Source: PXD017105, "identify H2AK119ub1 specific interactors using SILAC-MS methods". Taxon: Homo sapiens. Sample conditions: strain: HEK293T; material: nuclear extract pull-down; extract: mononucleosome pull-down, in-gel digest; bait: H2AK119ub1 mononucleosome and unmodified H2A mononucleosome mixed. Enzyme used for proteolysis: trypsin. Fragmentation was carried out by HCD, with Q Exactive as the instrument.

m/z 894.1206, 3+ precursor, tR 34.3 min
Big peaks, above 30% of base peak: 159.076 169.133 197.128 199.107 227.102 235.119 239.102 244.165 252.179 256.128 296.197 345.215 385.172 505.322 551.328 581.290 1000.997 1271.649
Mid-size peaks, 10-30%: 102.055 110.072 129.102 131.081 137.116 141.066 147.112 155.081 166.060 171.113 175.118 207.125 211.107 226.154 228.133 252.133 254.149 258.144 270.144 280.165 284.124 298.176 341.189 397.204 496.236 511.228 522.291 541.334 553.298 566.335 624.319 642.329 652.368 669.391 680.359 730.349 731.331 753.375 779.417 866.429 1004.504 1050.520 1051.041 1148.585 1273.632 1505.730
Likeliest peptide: [Carbamidomethyl]-TPEPVVPTAPEPHPTTSTDQPVTPK (prob. 80%) / TPE[Carbamidomethyl]PVVPTAPEPHPTTSTDQPVTPK (prob. 5%)
From protein: Mediator of DNA damage checkpoint protein 1 (MDC1, Q14676)
Location: 1608-1632
Organism: Homo sapiens
Observed mass: 2679.340 Da
Annotation under the best match: 147.11: y1; 244.17: y2; 345.22: y3; 541.33: y5; 669.39: y6; 1271.65: y12; 753.38: y14^2+; 866.43: y16^2+; 1001.00: y19^2+; 1050.52: y20^2+; 1148.59: y22^2+; 159.08: b1; 256.13: b2; 385.17: b3; 581.29: b5; 680.36: b6; 129.10: y1-18; 226.15: y2-18; 652.37: y6-17; 131.08: a1; 228.13: a2; 553.30: a5; 169.13: int. PV-28; 171.11: int. PT-28; 197.13: int. PV; 199.11: int. PT; 207.13: int. PH-28; 227.10: int. PE; 235.12: int. PH; 252.13: int. PTA-18; 270.14: int. PTA; 280.17: int. VPT-18; 296.20: int. PVV; 298.18: int. VPT; 496.24: int. PTAPE; 522.29: int. PEPVV; 102.06: E immonium; 110.07: H immonium